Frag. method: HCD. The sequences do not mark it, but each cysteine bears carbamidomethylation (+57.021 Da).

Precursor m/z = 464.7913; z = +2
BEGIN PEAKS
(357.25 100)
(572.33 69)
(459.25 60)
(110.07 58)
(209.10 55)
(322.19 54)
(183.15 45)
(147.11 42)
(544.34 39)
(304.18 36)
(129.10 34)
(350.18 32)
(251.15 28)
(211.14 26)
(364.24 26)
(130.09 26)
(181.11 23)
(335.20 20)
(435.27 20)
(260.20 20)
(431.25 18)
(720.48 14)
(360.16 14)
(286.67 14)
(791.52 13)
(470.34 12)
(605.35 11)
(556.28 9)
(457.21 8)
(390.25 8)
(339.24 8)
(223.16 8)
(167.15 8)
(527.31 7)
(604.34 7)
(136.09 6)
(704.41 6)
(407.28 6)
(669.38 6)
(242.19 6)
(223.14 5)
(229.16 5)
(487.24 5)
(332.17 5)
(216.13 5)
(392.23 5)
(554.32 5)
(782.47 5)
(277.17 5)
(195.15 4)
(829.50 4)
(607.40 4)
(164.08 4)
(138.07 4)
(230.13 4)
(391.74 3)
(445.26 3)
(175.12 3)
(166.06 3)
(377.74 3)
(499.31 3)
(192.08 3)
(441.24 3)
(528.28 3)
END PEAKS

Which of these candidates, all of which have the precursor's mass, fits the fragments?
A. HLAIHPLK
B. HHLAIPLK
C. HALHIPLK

Answer: C, HALHIPLK. b and y ions with a match: 14 for A, 13 for B and 17 for C.

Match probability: 99%
Marked peaks: 110.07 is H immonium, 129.10 is y1-H2O, 130.09 is y1-NH3, 147.11 is y1, 181.11 is a2, 183.15 is internal-IP-CO, 209.10 is b2, 211.14 is internal-IP, 223.16 is internal-LH-CO, 230.13 is b4 2+, 242.19 is y2-H2O, 251.15 is internal-LH, 260.20 is y2, 286.67 is b5 2+, 304.18 is b3-H2O, 322.19 is b3, 335.20 is b6 2+, 339.24 is y3-H2O, 357.25 is y3, 364.24 is internal-LHI, 391.74 is b7 2+, 431.25 is a4, 435.27 is internal-ALHI, 441.24 is b4-H2O, 459.25 is b4, 470.34 is y4, 544.34 is a5, 554.32 is b5-H2O, 572.33 is b5, 607.40 is y5, 669.38 is b6, 720.48 is y6, 782.47 is b7, 791.52 is y7